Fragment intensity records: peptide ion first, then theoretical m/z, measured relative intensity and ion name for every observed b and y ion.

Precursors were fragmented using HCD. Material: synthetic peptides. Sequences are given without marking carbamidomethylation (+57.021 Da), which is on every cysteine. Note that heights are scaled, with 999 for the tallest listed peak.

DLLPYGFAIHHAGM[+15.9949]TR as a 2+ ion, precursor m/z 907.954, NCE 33
175.119 213 y1
229.118 669 b2
276.167 45 y2
342.202 132 b3
439.255 59 b4
480.223 69 y4
551.261 155 y5
578.788 46 y10++
607.298 164 y11++
688.320 320 y6
688.830 109 y12++
737.356 999 y13++
793.898 124 y14++
825.378 454 y7
877.445 77 b8
938.463 137 y8
1009.500 175 y9
1127.588 41 b10
1156.568 90 y10
1213.589 186 y11
1376.653 101 y12
1392.706 63 b13
1473.706 400 y13

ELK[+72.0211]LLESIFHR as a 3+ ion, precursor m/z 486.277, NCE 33
156.593 33 y2++
175.119 459 y1
230.127 118 y3++
243.134 239 b2
312.178 285 y2
330.185 73 y5++
394.706 47 y6++
443.250 185 b3
451.248 79 y7++
459.246 999 y3
507.790 49 y8++
572.330 236 y4
573.326 58 b9++
607.848 56 y9++
659.362 750 y5
788.405 735 y6
901.489 360 y7
1014.573 106 y8

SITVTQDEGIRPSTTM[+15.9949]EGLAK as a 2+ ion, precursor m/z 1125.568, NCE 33
147.113 399 y1
201.123 918 b2
218.150 553 y2
302.171 999 b3
331.234 340 y3
388.255 448 y4
401.239 207 b4
1050.514 224 y10
1200.622 464 b11

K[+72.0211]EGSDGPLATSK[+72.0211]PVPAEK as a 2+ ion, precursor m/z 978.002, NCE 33
147.113 52 y1
276.155 103 y2
330.166 177 b2
347.193 37 y3
387.187 79 b3
444.245 999 y4
474.219 25 b4
589.246 69 b5
640.366 451 y6
743.321 22 b7
840.483 75 y7
856.405 28 b8
927.515 80 y8
1028.562 154 y9
1099.599 105 y10
1309.736 67 y12
1366.758 103 y13
1481.785 27 y14
1625.838 67 y16

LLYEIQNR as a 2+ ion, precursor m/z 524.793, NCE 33
175.119 66 y1
227.175 169 b2
265.656 6 y4++
289.162 31 y2
390.239 15 b3
411.709 12 y6++
417.220 108 y3
519.281 9 b4
530.305 307 y4
659.347 339 y5
822.410 999 y6
935.495 140 y7

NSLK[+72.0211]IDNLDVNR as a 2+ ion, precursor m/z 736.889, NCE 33
175.119 122 y1
202.082 203 b2
289.162 89 y2
315.166 233 b3
372.200 7 b6++
388.230 204 y3
503.257 120 y4
515.282 112 b4
543.277 9 b9++
579.809 21 y9++
616.341 73 y5
730.384 334 y6
845.411 709 y7
958.495 999 y8
1158.611 590 y9
1271.695 121 y10

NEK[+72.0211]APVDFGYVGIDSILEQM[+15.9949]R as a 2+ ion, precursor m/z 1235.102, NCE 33
175.119 148 y1
244.093 109 b2
322.154 20 y2
444.209 999 b3
450.213 90 y3
515.246 229 b4
579.255 76 y4
597.277 19 b10++
612.299 21 b5
692.340 94 y5
711.367 13 b6
805.424 25 y6
892.456 163 y7
973.463 26 b8
1007.483 90 y8
1013.501 22 y18++
1120.567 34 y9
1177.588 249 y10
1276.657 120 y11
1439.720 49 y12
1496.741 113 y13
1643.810 44 y14
1758.837 58 y15
1857.905 22 y16
1890.948 263 b17
1954.958 114 y17

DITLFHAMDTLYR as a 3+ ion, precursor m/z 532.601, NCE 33
175.119 282 y1
229.118 253 b2
330.166 55 b3
338.182 49 y2
451.266 59 y3
503.742 630 y8++
552.314 266 y4
577.277 262 y9++
633.819 60 y10++
667.341 196 y5
684.342 369 y11++
798.381 419 y6
869.419 999 y7
1006.477 366 y8
1153.546 235 y9

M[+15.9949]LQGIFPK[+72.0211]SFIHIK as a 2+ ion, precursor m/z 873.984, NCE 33
147.113 152 y1
260.197 111 y2
261.127 290 b2
389.185 419 b3
397.256 434 y3
446.207 316 b4
510.340 95 y4
521.308 116 y8++
559.291 80 b5
594.842 54 y9++
657.408 83 y5
744.440 174 y6
944.556 73 y7
1041.609 999 y8
1188.678 745 y9
1301.762 124 y10
1358.783 388 y11
1486.842 49 y12